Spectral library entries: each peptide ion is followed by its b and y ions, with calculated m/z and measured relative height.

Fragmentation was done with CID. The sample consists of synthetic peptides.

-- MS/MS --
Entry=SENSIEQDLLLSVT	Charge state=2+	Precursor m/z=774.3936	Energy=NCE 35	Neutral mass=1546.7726
No.,mass,INTENSITY,annotation
1,219.13,0.02,y2
2,306.17,0.13,y3
3,331.12,0.02,b3
4,418.16,0.04,b4
5,419.25,0.07,y4
6,531.24,0.26,b5
7,532.33,0.21,y5
8,645.42,0.26,y6
9,660.28,0.41,b6
10,760.45,0.41,y7
11,788.34,0.18,b7
12,888.50,0.26,y8
13,903.37,0.12,b8
14,1016.45,0.19,b9
15,1017.55,0.66,y9
16,1129.54,0.45,b10
17,1130.63,0.13,y10
18,1217.66,0.05,y11
19,1242.62,1.00,b11
20,1329.65,0.19,b12
21,1331.71,0.02,y12
22,1428.72,0.01,b13

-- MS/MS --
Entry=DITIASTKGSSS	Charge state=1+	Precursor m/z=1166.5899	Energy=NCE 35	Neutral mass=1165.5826
No.,mass,INTENSITY,annotation
1,330.17,0.02,b3
2,443.25,0.13,b4
3,465.23,0.45,y5
4,514.29,0.36,b5
5,566.28,0.32,y6
6,601.32,0.15,b6
7,653.31,0.54,y7
8,702.37,0.10,b7
9,724.35,0.57,y8
10,830.46,0.08,b8
11,837.43,0.23,y9
12,887.48,0.62,b9
13,938.48,0.38,y10
14,974.52,1.00,b10
15,1051.56,0.51,y11
16,1061.55,0.53,b11

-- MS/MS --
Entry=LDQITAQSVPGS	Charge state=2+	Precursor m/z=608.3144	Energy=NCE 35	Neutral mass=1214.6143
No.,mass,INTENSITY,annotation
1,229.12,0.01,b2
2,260.12,0.51,y3
3,357.18,0.02,b3
4,359.19,0.03,y4
5,446.22,0.11,y5
6,470.26,0.09,b4
7,571.31,0.12,b5
8,574.28,0.14,y6
9,642.35,0.11,b6
10,645.32,0.08,y7
11,746.37,0.12,y8
12,770.40,0.21,b7
13,857.44,0.05,b8
14,859.45,0.02,y9
15,956.50,1.00,b9
16,987.51,0.06,y10
17,1053.56,0.01,b10
18,1102.54,0.03,y11
19,1110.58,0.01,b11

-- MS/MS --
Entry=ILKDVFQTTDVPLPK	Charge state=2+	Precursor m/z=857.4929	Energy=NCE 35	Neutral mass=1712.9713
No.,mass,INTENSITY,annotation
1,244.17,0.09,y2
2,355.27,0.02,b3
3,357.25,0.05,y3
4,385.23,0.02,y7²⁺
5,454.30,0.52,y4
6,470.30,0.11,b4
7,473.27,0.01,b8²⁺
8,553.37,0.73,y5
9,569.37,0.24,b5
10,573.31,0.01,y10²⁺
11,581.31,0.02,b10²⁺
12,622.85,0.01,y11²⁺
13,668.40,0.12,y6
14,679.37,0.03,b12²⁺
15,680.36,0.01,y12²⁺
16,716.43,0.19,b6
17,735.91,0.10,b13²⁺
18,744.41,1.00,y13²⁺
19,769.45,0.19,y7
20,784.44,0.02,b14²⁺
21,800.95,0.19,y14²⁺
22,844.49,0.18,b7
23,870.49,0.28,y8
24,945.54,0.09,b8
25,998.55,0.29,y9
26,1046.59,0.07,b9
27,1145.62,0.81,y10
28,1161.61,0.73,b10
29,1244.69,0.28,y11
30,1260.68,0.60,b11
31,1357.74,0.04,b12
32,1359.72,0.38,y12
33,1470.82,0.39,b13
34,1487.81,0.06,y13
35,1567.87,0.01,b14
36,1600.89,0.01,y14

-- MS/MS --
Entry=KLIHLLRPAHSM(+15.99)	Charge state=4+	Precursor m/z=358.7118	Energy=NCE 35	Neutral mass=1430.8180
No.,mass,INTENSITY,annotation
1,166.05,0.11,y1
2,178.14,0.01,b3²⁺
3,202.48,0.01,b5³⁺
4,231.09,0.01,y4²⁺
5,240.17,0.02,b6³⁺
6,242.19,0.03,b2
7,246.67,0.08,b4²⁺
8,253.09,0.18,y2
9,276.48,0.01,y7³⁺
10,279.62,0.03,y5²⁺
11,303.21,0.03,b5²⁺
12,314.17,0.28,y8³⁺
13,348.23,0.01,b9³⁺
14,355.27,0.01,b3
15,357.67,0.01,y6²⁺
16,359.86,0.04,y9³⁺
17,390.14,0.01,y3
18,393.92,0.39,b10³⁺
19,397.55,0.21,y10³⁺
20,414.21,0.59,y7²⁺
21,435.25,1.00,y11³⁺
22,470.76,0.54,y8²⁺
23,486.33,0.01,b8²⁺
24,492.33,0.07,b4
25,521.85,0.10,b9²⁺
26,539.28,0.19,y9²⁺
27,558.23,0.03,y5
28,590.38,0.03,b10²⁺
29,595.83,0.01,y10²⁺
30,605.41,0.03,b5
31,652.37,0.01,y11²⁺
32,714.34,0.01,y6
33,718.50,0.01,b6
34,827.42,0.01,y7
35,940.50,0.01,y8